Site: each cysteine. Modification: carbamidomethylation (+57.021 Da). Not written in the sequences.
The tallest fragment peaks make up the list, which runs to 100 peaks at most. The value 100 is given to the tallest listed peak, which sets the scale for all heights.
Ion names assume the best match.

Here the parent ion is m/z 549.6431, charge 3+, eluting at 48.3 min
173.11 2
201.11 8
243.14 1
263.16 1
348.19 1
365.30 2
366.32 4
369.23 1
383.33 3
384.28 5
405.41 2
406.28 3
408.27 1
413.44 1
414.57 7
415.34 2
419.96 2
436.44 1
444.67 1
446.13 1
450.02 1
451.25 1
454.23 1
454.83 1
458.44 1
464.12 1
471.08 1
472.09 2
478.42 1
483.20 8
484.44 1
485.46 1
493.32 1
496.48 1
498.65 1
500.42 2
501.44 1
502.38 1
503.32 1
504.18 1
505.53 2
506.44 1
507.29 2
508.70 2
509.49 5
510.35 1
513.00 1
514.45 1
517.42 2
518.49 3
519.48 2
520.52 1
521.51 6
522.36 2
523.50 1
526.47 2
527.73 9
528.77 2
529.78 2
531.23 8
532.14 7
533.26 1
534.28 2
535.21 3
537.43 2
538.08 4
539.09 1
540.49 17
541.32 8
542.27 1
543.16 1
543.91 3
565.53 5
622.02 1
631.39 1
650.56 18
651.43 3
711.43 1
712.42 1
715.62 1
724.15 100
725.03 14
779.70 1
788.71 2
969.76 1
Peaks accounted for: 565.53: y9^2 | 650.56: y11^2 | 724.15: y12^2 | 788.71: y13^2 | 201.11: b2 | 173.11: a2 | 543.91: precursor-H2O^3
First choice: AEFGLLQRTEELLK (99%)
Monoisotopic mass: 1645.9039 Da; Share of listed intensity explained: 40%; Bonds covered: 4 of 13; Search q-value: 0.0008; Measured neutral mass: 1645.907 Da

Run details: Conditions of this sample: run type: standard; material: synthetic tryptic peptide pool. Instrument used: Orbitrap Fusion ETD. Fragmentation used: CID. Fragments were measured at unit resolution, so match them within 0.5 m/z. The sample consists of synthetic peptides.